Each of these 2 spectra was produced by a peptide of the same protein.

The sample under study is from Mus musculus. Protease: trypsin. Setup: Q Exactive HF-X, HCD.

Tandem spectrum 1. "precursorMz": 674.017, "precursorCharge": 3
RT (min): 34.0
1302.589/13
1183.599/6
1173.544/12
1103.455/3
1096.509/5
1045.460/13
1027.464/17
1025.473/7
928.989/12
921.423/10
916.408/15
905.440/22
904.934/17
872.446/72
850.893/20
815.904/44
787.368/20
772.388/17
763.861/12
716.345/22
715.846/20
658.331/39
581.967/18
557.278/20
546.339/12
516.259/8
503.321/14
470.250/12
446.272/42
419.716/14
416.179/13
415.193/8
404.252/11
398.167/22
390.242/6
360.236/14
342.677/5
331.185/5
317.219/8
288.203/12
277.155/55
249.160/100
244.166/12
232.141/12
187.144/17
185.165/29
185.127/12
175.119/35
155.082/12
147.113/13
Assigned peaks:
m/z 249.160: a2+
m/z 872.446: y15++
m/z 277.155: b2+
m/z 815.904: y14++
m/z 658.331: y6+
m/z 175.119: y1+
m/z 716.345: y12++ 13C
m/z 715.846: y12++
m/z 787.368: y7+
m/z 557.278: y5+
m/z 581.967: y15+++
m/z 772.388: y13++
m/z 916.408: y8+
m/z 1045.460: y9+
m/z 1302.589: y11+
m/z 470.250: y4+
m/z 1173.544: y10+
m/z 928.989: y16++
m/z 390.242: b3+
Putative peptide: YLLSLKEKEEETSGHTR
Probability: 99%

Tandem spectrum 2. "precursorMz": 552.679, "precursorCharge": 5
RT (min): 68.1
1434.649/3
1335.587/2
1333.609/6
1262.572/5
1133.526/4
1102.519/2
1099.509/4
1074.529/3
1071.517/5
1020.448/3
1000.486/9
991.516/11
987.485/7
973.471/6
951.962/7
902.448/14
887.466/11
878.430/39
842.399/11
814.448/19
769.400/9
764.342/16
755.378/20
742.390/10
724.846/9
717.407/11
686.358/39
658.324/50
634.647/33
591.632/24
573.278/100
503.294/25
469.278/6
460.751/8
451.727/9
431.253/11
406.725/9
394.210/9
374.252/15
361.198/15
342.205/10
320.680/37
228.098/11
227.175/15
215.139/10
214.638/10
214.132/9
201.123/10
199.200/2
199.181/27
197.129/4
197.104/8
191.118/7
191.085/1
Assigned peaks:
m/z 573.278: b5+
m/z 658.324: y16+++
m/z 686.358: b6+
m/z 878.430: y14-NH3++
m/z 320.680: y5++
m/z 634.647: y15+++
m/z 503.294: y4+
m/z 591.632: y14+++
m/z 755.378: y6+
m/z 361.198: b3+
m/z 374.252: y3+
m/z 902.448: y7+
m/z 215.139: int LT
m/z 769.400: b7-H2O+
m/z 394.210: b7++
m/z 451.727: y7++
m/z 214.132: b2+
m/z 197.104: b2-NH3+
m/z 987.485: b9+
m/z 973.471: y8+
m/z 197.129: int LT-H2O
m/z 1074.529: y9+
Putative peptide: GRFPDLTAELQRWDTAFDHEKAR
Probability: 99%

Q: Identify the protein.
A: DNA mismatch repair protein Msh6 (Msh6, P54276).

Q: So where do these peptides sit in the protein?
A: YLLSLKEKEEETSGHTR (537-553), GRFPDLTAELQRWDTAFDHEKAR (897-919).

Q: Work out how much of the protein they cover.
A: 3% of the protein: 40 of 1358 residues.